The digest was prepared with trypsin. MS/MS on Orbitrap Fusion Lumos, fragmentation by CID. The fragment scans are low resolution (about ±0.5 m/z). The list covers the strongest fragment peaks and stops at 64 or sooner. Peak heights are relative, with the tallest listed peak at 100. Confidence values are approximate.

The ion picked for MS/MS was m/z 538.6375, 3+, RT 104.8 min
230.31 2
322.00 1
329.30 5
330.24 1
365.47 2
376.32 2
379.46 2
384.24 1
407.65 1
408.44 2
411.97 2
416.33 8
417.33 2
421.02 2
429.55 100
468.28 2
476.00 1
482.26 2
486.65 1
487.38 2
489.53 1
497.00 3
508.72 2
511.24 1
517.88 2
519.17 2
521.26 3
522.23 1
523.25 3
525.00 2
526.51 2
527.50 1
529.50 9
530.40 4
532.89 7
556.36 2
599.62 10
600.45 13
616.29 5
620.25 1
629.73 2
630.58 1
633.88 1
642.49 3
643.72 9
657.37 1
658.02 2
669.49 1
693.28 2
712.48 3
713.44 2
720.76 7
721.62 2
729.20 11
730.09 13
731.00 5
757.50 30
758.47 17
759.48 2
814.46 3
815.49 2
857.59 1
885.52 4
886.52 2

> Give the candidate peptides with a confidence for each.
[+229.1629]-ADILDGALMRPGR (0.99)

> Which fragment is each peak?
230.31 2 none
322.00 1 none
329.30 5 y3+
330.24 1 none
365.47 2 none
376.32 2 none
379.46 2 none
384.24 1 none
407.65 1 none
408.44 2 none
411.97 2 none
416.33 8 b2+
417.33 2 b2+ isotope
421.02 2 none
429.55 100 y8++
468.28 2 y4-NH3+
476.00 1 none
482.26 2 none
486.65 1 none
487.38 2 none
489.53 1 none
497.00 3 none
508.72 2 none
511.24 1 none
517.88 2 none
519.17 2 none
521.26 3 none
522.23 1 none
523.25 3 none
525.00 2 none
526.51 2 none
527.50 1 none
529.50 9 b3+
530.40 4 none
532.89 7 none
556.36 2 none
599.62 10 y11++
600.45 13 none
616.29 5 y5+
620.25 1 none
629.73 2 none
630.58 1 none
633.88 1 none
642.49 3 b4+
643.72 9 b10++
657.37 1 none
658.02 2 none
669.49 1 none
693.28 2 none
712.48 3 none
713.44 2 none
720.76 7 none
721.62 2 none
729.20 11 none
730.09 13 none
731.00 5 none
757.50 30 b5+
758.47 17 b5+ isotope
759.48 2 none
814.46 3 b6+
815.49 2 b6+ isotope
857.59 1 none
885.52 4 b7+
886.52 2 b7+ isotope

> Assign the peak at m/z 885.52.
The peak at m/z 885.52 is b7+: the first 7 residues (ADILDGA), charge 1+.

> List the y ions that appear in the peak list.
y3, y5, y8 and y11.